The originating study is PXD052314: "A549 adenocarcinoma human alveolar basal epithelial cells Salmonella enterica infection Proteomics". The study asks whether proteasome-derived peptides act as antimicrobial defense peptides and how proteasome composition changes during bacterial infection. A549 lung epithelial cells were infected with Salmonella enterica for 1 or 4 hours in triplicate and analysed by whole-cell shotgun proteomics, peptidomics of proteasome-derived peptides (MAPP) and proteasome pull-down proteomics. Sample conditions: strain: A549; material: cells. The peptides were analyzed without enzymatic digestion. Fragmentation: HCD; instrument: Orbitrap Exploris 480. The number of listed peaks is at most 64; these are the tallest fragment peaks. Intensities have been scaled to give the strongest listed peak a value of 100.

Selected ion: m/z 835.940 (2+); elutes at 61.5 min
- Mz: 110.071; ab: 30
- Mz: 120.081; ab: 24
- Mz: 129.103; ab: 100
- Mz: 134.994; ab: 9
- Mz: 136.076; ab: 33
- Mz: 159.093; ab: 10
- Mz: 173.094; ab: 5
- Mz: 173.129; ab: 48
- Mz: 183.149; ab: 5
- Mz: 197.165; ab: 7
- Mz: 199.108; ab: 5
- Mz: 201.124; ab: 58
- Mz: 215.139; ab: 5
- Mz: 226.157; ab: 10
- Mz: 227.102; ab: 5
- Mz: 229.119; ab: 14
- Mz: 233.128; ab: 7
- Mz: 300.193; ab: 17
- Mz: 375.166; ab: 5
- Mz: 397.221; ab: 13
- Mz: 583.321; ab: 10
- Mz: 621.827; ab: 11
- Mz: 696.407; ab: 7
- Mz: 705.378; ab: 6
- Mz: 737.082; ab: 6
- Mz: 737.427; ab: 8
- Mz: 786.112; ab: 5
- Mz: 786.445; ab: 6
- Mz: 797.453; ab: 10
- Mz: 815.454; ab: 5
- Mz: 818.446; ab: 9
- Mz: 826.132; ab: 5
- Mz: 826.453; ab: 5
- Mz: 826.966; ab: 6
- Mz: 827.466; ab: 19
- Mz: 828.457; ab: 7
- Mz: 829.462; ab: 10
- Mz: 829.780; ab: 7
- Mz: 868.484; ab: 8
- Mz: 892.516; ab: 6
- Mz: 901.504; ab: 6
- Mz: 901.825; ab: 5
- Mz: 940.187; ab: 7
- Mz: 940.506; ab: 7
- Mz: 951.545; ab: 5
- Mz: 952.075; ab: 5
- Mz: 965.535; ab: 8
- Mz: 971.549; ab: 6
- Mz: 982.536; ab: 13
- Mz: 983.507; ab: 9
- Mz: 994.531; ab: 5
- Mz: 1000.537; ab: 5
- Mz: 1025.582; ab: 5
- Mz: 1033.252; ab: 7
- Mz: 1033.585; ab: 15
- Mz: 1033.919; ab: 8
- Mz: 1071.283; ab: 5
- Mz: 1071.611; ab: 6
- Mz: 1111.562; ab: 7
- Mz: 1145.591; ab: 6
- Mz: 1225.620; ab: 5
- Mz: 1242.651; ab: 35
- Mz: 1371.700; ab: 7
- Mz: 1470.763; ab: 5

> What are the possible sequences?
TVVEPYNATLSVHQL, 0.99

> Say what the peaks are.
ion	m/z
immonium H	110.071
immonium Y	136.076
int AT	173.094
a2	173.129
int EP-CO	199.108
b2	201.124
int TL	215.139
int EP	227.102
int VE	229.119
b3	300.193
int PYN	375.166
y3	397.221
y5	583.321
y11++	621.827
y6	696.407
y7	797.453
y8	868.484
y9	982.536
y10	1145.591
y11-NH3	1225.620
y11	1242.651
y12	1371.700
y13	1470.763

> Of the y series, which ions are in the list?
y3, y5, y6, y7, y8, y9, y10, y11, y12 and y13.

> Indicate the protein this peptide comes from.
Tubulin beta-4A chain (TUBB4A, P04350, Homo sapiens), residues 178 to 192 (shared; other genes: 7).

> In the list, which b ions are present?
b2 and b3.

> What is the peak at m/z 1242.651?
m/z 1242.651 is y11: the last 11 residues (PYNATLSVHQL), charge 1+.